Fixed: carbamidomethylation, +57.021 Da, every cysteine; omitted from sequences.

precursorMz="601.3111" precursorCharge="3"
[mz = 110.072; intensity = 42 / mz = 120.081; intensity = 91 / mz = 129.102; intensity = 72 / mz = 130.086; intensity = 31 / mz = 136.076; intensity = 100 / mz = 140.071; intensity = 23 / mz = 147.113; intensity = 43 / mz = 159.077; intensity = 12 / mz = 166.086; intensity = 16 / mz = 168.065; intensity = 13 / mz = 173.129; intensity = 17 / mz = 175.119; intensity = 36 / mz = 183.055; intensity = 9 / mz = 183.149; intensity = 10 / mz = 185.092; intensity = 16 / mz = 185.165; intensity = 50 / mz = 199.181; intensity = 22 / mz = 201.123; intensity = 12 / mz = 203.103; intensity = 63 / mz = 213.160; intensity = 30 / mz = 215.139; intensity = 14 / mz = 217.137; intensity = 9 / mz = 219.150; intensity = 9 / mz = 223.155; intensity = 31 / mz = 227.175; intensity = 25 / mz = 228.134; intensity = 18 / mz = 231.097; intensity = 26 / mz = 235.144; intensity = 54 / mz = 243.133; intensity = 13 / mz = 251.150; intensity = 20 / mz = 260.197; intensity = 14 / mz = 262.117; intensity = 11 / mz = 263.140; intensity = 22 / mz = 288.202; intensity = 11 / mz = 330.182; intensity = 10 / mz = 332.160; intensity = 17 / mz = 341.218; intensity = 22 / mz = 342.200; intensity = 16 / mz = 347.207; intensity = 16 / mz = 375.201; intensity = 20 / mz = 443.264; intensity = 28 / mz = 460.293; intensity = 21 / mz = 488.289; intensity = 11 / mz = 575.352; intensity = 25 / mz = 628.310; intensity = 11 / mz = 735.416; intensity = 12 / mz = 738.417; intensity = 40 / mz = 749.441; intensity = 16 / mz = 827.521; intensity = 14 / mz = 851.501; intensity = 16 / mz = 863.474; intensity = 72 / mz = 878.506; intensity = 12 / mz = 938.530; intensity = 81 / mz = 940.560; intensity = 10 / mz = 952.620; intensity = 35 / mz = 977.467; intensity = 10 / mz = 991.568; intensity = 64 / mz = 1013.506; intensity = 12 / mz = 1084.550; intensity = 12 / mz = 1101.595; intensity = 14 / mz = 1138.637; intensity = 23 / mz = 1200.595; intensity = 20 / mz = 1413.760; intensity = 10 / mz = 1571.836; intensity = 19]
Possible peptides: {"TEGTGAFFKGAFSNVLR": 0.99}
Modifications: none | Observed mass: 1800.911 Da
Annotated peaks: 120.08: immonium F; 863.47: y8+; 991.57: y9+; 203.10: a2+; 175.12: y1+; 231.10: b2+; 1138.64: y10+; 1571.84: y15+; 735.42: y6+; 288.20: y2+; 1413.76: y13+

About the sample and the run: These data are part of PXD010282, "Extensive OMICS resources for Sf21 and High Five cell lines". Species listed for the study: Spodoptera frugiperda and Trichoplusia ni. Experimental condition: strain: Sf21; material: cells; extract: tryptic peptides, high pH reversed-phase prefractionated; method: MaxQuant Andromeda peak list, HCD FTMS. Enzyme used for proteolysis: trypsin. Fragment m/z values are singly charged equivalents where a charge could be assigned, and as recorded otherwise.